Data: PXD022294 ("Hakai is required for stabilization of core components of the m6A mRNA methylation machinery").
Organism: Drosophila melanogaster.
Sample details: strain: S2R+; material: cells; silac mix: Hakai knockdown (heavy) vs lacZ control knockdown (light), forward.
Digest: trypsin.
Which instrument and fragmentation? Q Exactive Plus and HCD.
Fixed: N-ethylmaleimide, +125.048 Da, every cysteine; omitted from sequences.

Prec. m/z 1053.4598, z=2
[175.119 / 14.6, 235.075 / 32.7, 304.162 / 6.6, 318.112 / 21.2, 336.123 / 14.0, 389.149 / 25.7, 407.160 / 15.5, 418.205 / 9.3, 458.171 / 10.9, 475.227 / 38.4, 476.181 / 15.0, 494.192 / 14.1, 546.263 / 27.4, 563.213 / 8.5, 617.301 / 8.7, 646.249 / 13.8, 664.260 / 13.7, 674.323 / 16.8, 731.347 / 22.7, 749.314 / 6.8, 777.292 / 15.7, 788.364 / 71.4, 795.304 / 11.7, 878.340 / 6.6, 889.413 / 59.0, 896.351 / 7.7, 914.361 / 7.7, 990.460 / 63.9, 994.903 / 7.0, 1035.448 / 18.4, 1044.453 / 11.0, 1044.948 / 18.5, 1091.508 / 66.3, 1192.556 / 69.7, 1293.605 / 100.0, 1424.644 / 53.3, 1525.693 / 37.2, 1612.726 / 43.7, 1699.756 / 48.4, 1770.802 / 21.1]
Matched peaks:
175.119: y1+
304.162: y2+
418.205: y3+
475.227: y4+
546.263: y5+
617.301: y6+
674.323: y7+
731.347: y8+
788.364: y9+
889.413: y10+
990.460: y11+
1091.508: y12+
1192.556: y13+
1293.605: y14+
1424.644: y15+
1525.693: y16+
1612.726: y17+
1699.756: y18+
1770.802: y19+
235.075: b2+
336.123: b3+
407.160: b4+
494.192: b5+
914.361: b9+
318.112: b3-H2O+
389.149: b4-H2O+
476.181: b5-H2O+
563.213: b6-H2O+
664.260: b7-H2O+
749.314: b8-CH4SO+
795.304: b8-H2O+
896.351: b9-H2O+
1044.453: p-H2O++
1044.948: p-NH3++
Sequences that fit:
1. M(ox)STASSTMTTTTTGGGAAGNER (99%)
Modified residues: oxidation on M1
Elemental formula: C79H136N26O37S2
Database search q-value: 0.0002
Protein: Abelson interacting protein, isoform D (Abi, A0A0B4K774)
Residues: 260-281
Organism: Drosophila melanogaster
Residues whose order the peaks leave open: M1-S2